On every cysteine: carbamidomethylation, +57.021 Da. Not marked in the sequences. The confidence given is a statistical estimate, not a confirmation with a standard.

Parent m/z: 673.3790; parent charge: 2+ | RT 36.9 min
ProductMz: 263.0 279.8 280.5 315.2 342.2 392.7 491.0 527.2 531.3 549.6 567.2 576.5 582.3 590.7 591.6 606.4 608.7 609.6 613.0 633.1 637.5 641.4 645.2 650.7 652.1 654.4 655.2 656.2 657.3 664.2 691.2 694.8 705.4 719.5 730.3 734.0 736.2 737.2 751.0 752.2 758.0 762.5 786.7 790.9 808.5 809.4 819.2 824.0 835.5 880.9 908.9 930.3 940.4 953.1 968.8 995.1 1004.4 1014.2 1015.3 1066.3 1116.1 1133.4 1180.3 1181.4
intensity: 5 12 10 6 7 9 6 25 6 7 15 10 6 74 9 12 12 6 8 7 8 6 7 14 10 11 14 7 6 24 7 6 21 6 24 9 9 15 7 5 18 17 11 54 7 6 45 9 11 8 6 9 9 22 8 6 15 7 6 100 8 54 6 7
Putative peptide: LVEGKPLSEINF
How sure: firm, 99%
Modifications: none; Chemical formula: C62H100N14O19; Monoisotopic mass: 1344.7289 Da; Precursor mass error: +10.8 ppm; Bonds covered: 6 of 11; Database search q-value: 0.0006; Source protein: Sortase A (C8U37_11016, A0A2T5IJV4); Taxon: Trichococcus patagoniensis; Order not fixed by the main ion series: L1-V2, G4-K5, P6-L7, S8-I10
Labelled peaks: 263.0: y2-NH3, 279.8: y2, 342.2: b3, 527.2: b5, 567.2: y10²⁺, 590.7: b11²⁺, 664.2: parent-H2O²⁺, 737.2: b7, 819.2: y7, 930.3: y8-NH3, 1004.4: y9, 1066.3: b10, 1133.4: y10, 1180.3: b11

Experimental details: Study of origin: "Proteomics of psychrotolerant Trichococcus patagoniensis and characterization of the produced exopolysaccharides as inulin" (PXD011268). Sample organism: Trichococcus patagoniensis. Recorded for this sample: strain: DSM 18806T; material: cells; treatment: growth at 0 °C; extract: French press lysate, in-gel tryptic digest; fraction: gel slice d. The protein sample was treated with trypsin for digestion. Acquisition details: instrument LTQ Orbitrap, fragmentation CID. Fragment m/z values are accurate only to about 0.5.